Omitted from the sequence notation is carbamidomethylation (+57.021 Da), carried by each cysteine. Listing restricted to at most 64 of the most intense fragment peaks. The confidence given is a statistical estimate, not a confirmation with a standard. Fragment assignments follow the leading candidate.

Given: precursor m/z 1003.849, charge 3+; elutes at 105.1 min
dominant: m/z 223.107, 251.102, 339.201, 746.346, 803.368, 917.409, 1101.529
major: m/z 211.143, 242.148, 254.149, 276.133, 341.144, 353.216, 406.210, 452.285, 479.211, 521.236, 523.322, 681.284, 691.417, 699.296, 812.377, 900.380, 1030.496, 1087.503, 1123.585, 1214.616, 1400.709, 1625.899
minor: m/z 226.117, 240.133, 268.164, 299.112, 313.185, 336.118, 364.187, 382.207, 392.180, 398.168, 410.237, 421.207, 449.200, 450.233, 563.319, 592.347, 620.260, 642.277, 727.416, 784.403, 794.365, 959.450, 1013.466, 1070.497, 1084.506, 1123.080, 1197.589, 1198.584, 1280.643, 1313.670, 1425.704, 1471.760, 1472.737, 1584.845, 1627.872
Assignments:
mz,ion
211.143,PI internal
223.107,a2
226.117,QP internal
242.148,IQ internal
251.102,b2
276.133,FQ internal
313.185,QIA internal
336.118,DYG internal
339.201,QPI internal
341.144,PQD internal
364.187,b3
382.207,LNGP internal
392.180,YLD internal
398.168,GPQD internal
406.210,y3
449.200,LDYG internal
452.285,PIQI internal
479.211,b4
521.236,y4
523.322,PIQIA internal
642.277,b5
681.284,b6-H2O
699.296,b6
746.346,y6
784.403,y15-NH3^2
794.365,b7-H2O
803.368,y7
812.377,b7
900.380,y8-NH3
917.409,y8
959.450,b8
1013.466,y9-NH3
1030.496,y9
1084.506,y10-NH3
1087.503,b9
1101.529,y10
1197.589,y11-NH3
1198.584,y11-NH3 isotope
1214.616,y11
1313.670,y12
1400.709,y13
1425.704,b12
1471.760,y14
1584.845,y15
Top candidate: SYLDYGIFQPIQIASVIALNGPQDCVK
Match confidence: secure, 99%
Formula: C137H213N33O41S; Monoisotopic mass: 3008.5317 Da; Intensity explained: 81%; Bonds covered: 20 of 26; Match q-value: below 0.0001; Measured neutral mass: 3008.525 Da; Order not shown by the fragments: S1-Y2, P10-Q12, P22-Q23, C25-K27

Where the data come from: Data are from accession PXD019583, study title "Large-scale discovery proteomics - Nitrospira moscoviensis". The sample analysed here came from Nitrospira moscoviensis. Experimental condition: run type: fraction series; strain: M-1; genome: NZ_CP011801.1; material: cells; medium: NOB mineral salts medium with nitrite; setting: membrane bioreactor, steady state; extract: soluble protein fraction, high pH reversed-phase fractionated; fraction: high pH fraction 8. Cleavage enzyme: trypsin. Data acquired on Q Exactive.